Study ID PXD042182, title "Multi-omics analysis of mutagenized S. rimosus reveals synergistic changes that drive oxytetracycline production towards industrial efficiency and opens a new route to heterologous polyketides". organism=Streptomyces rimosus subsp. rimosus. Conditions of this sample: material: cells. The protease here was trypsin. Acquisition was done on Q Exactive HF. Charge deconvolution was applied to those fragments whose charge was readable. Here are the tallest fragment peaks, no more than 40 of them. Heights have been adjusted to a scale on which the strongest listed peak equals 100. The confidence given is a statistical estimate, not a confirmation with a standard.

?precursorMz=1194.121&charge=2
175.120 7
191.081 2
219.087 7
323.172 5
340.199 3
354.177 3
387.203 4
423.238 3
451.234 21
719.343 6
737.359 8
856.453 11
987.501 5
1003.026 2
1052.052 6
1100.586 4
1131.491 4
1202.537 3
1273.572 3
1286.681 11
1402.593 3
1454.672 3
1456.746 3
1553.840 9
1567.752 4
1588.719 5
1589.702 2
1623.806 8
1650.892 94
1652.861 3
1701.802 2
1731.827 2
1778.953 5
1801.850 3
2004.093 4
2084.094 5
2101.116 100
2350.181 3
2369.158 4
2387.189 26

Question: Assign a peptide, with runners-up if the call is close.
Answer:
- NATPPQQPPAVSVIMPVLNEER | 0.99

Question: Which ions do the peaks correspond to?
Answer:
mz,ion
175.120,y1
323.172,int PPQ
354.177,int PQQ
451.234,int PPQQ
719.343,b7-H2O
737.359,b7
856.453,y7
987.501,y8
1100.586,y9
1286.681,y11
1553.840,y14
1650.892,y15
1778.953,y16
2084.094,b20
2101.116,y19

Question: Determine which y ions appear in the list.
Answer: y1, y7, y8, y9, y11, y14, y15, y16 and y19.

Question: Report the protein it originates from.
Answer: Beta-monoglucosyldiacylglycerol synthase (SRIMR7_24995, A0ABY3Z559), residues 2 to 23.